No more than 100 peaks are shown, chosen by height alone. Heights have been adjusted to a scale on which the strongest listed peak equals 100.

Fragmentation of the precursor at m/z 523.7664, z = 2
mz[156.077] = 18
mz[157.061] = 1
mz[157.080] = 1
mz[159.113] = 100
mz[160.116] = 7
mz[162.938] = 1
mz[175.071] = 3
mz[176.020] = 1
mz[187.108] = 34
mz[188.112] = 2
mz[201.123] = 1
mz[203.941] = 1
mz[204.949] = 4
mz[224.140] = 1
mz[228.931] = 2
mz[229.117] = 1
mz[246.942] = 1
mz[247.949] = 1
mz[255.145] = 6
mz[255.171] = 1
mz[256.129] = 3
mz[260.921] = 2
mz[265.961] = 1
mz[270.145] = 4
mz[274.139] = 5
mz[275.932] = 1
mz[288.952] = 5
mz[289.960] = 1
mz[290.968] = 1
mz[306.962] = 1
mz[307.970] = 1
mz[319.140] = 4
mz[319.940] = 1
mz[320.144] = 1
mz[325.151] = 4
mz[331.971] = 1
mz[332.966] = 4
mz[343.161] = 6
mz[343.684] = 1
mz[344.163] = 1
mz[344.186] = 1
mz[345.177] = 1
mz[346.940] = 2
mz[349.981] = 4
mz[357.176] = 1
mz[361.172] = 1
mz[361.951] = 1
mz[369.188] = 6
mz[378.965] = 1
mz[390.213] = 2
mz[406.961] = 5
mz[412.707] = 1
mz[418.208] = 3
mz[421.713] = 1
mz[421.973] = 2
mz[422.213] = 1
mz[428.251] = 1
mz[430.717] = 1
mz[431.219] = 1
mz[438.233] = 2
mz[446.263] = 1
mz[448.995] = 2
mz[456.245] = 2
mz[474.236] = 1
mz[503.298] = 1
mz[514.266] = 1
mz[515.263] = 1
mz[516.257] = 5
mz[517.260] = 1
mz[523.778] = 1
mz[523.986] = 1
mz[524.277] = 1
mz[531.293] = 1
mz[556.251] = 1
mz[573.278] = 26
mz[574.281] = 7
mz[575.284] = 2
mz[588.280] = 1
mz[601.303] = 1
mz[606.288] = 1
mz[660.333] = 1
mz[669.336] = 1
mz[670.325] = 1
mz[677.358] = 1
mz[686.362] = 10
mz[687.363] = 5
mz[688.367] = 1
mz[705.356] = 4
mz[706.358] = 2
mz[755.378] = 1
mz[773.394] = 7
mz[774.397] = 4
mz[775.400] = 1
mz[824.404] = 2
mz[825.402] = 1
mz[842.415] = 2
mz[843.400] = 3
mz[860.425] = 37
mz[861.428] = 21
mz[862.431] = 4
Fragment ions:
- y1, 156.077
- SS-H2O internal, 157.061
- y1 isotope, 157.080
- a2, 159.113
- a2 isotope, 160.116
- SS internal, 175.071
- b2, 187.108
- b2 isotope, 188.112
- SL internal, 201.123
- y2, 255.145
- b3-H2O, 256.129
- b3, 274.139
- GFN internal, 319.140
- GFN internal isotope, 320.144
- b4-H2O, 343.161
- y6 2+, 343.684
- b4-H2O isotope, 344.163
- y6 2+ isotope, 344.186
- SSLG internal, 345.177
- b4, 361.172
- y3, 369.188
- GFNV internal, 418.208
- y8-H2O 2+, 421.713
- y8-H2O 2+ isotope, 422.213
- y8 2+, 430.717
- y8 2+ isotope, 431.219
- b5-H2O, 456.245
- y4, 516.257
- y4 isotope, 517.260
- y5-NH3, 556.251
- y5, 573.278
- y5 isotope, 574.281
- y5 2nd isotope, 575.284
- b7-H2O, 660.333
- y6-NH3, 669.336
- y6, 686.362
- y6 isotope, 687.363
- y6 2nd isotope, 688.367
- y7-H2O, 755.378
- y7, 773.394
- y7 isotope, 774.397
- y7 2nd isotope, 775.400
- y8-H2O, 842.415
- y8-NH3, 843.400
- y8, 860.425
- y8 isotope, 861.428
- y8 2nd isotope, 862.431
Peptide: SVSSLGFNVH
Confidence in the match: 99%
Calculated mass: 1045.5193 Da
Intensity explained: 80%
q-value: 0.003
Source protein: DNA repair protein RAD50 (RAD50, Q92878)
Residues: 1303-1312
Taxon: Homo sapiens
Cleavage: one end was not made by the enzyme
Order not fixed by the main ion series: S1-V2

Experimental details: Organism(s): Homo sapiens. Sample details: material: purified recombinant MRN complex with ATM and DNA; strain: Expi293F (expression host); treatment: BS3 crosslinking with 80 bp dsDNA, ATP and ATM; extract: in-gel trypsin digest. The proteins had been digested by trypsin. Spectra were acquired on Orbitrap Exploris 480. Peaks come from MaxQuant's processed lists, in which most multiply charged fragments are given as 1+.